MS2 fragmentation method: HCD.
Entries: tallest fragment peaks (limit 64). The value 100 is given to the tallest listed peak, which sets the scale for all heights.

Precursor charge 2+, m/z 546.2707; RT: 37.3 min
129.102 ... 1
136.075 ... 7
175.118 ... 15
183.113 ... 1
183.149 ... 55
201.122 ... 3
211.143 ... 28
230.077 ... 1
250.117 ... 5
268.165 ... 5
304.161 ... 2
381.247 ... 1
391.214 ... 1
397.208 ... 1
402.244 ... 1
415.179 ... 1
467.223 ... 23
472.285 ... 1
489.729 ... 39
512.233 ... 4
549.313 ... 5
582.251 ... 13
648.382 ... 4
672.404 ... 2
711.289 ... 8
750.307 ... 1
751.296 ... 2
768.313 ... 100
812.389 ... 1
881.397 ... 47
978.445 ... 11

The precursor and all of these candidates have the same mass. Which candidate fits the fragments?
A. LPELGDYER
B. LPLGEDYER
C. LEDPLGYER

The answer is B. The b and y ions that match come to 8 for A, 11 for B and 5 for C.

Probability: 99%
Marked peaks:
175.118 y1
304.161 y2
467.223 y3
582.251 y4
711.289 y5
768.313 y6
881.397 y7
978.445 y8
489.729 y8^2
211.143 b2
381.247 b4
750.307 y6-18
183.149 a2
268.165 int. PLG
397.208 int. PLGE
415.179 int. LGED
512.233 int. PLGED
136.075 immonium Y